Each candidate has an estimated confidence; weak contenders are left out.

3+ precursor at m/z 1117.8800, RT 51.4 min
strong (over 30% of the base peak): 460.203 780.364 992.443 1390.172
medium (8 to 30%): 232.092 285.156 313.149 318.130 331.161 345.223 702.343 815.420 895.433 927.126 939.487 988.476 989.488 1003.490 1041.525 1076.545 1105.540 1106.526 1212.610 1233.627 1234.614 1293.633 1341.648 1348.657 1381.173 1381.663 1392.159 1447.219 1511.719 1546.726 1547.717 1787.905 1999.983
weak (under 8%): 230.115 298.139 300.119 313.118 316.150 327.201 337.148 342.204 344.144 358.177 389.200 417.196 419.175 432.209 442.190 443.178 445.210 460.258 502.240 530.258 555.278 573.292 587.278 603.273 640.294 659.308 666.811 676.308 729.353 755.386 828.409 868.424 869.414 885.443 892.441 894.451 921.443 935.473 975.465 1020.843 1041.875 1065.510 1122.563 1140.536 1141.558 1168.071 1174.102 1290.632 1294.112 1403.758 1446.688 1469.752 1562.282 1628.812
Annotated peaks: y6 780.364, y8 992.443, y9 1105.540, y10 1233.627, y11 1348.657, y21++ 1168.071, y24++ 1341.648, y25++ 1390.172, b2 232.092, b3 331.161, b4 460.203, b5 573.292, y14-H2O 1628.812, y25-H2O++ 1381.173, y25-NH3++ 1381.663, b3-H2O 313.149, b4-H2O 442.190, b5-H2O 555.278, a4 432.209, internal TQ 230.115, internal SVE-H2O 298.139, internal SVE 316.150, internal VEL 342.204, internal PPY 358.177, internal PPYS 445.210
Putative peptide: (cam)-SSVELPPYSGTVLC(cam)GTQAVDKLPDGQEYQR (25%)
Precursor neutral mass: 3350.618 Da

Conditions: The material is from Homo sapiens. Conditions of this sample: strain: HEK293T; material: cells; treatment: paclitaxel (mitotic arrest); time: mitosis; medium: DMEM with 10% fetal bovine serum; extract: anti-FLAG immunoprecipitation, in-gel digest. Digestion protease: trypsin. Instrument: Q Exactive HF; fragmentation: HCD.